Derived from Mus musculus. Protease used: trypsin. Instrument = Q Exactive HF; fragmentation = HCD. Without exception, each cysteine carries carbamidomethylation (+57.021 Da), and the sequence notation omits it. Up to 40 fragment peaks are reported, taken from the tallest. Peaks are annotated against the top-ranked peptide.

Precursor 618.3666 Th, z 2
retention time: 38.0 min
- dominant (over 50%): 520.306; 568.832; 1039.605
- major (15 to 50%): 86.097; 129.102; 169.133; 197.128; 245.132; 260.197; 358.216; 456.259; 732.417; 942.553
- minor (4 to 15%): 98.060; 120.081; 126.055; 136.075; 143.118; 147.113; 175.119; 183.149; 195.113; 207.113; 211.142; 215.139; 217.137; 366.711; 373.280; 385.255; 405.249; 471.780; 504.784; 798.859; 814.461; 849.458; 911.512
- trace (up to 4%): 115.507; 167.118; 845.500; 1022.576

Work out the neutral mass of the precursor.
That works out to 1234.719 Da: (m/z − 1.00728) × 2.

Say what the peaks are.
147.113 [y1+], 732.417 [y6+], 366.711 [y6++], 845.500 [y7+], 942.553 [y8+], 471.780 [y8++], 1039.605 [y9+], 520.306 [y9++], 568.832 [y10++], 197.128 [b2+], 129.102 [y1-H2O+], 1022.576 [y9-NH3+], 169.133 [a2+], 167.118 [internal PP-CO], 183.149 [internal PL-CO], 195.113 [internal PP], 211.142 [internal PL], 405.249 [internal PPPL], 86.097 [immonium L/I], 120.081 [immonium F]

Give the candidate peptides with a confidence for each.
VPPPLPQFGRK
Certainty: very high

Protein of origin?
Creatine kinase S-type, mitochondrial (Ckmt2, Q6P8J7), residues 409 to 419.

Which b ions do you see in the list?
b2.

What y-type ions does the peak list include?
y1, y6, y7, y8, y9 and y10.

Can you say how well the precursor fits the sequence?
Error in ppm: 0.0 (calculated m/z 618.3666).